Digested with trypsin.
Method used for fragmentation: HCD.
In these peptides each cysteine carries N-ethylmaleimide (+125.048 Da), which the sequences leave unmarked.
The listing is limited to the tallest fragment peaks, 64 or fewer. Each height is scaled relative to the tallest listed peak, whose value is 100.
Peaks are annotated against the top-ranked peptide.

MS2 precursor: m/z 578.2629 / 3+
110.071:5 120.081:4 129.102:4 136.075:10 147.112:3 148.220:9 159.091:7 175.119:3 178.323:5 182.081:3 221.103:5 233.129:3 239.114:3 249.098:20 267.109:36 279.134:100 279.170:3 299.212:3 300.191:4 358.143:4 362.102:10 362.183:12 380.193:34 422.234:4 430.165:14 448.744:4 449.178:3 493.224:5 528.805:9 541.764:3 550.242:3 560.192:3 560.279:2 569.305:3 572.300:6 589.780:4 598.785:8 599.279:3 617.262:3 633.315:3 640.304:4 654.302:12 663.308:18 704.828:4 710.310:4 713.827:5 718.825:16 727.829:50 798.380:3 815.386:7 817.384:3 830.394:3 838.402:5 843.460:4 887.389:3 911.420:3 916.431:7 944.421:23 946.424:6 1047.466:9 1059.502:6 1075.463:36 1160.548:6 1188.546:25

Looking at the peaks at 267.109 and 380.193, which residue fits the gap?
That is a gap of 113.084, so it matches leucine or isoleucine (L/I) (residue mass 113.084).

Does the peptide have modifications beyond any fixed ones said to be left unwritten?
None.

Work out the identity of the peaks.
- y1, 182.081
- y2, 279.134
- b2, 267.109
- b3, 380.193
- b8, 838.402
- b10 2+, 541.764
- b11 2+, 598.785
- b12 2+, 663.308
- b13 2+, 727.829
- b2-H2O, 249.098
- b3-H2O, 362.183
- b4-H2O, 493.224
- b5-H2O, 550.242
- b11-H2O 2+, 589.780
- b12-H2O 2+, 654.302
- b13-H2O 2+, 718.825
- a2, 239.114
- PFNEE internal, 617.262
- imm. H, 110.071
- imm. F, 120.081
- imm. Y, 136.075

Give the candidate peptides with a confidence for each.
* EHIMGGGRPFNEEPY (confident)

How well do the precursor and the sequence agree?
Computed m/z 578.2631, giving -0.4 ppm error.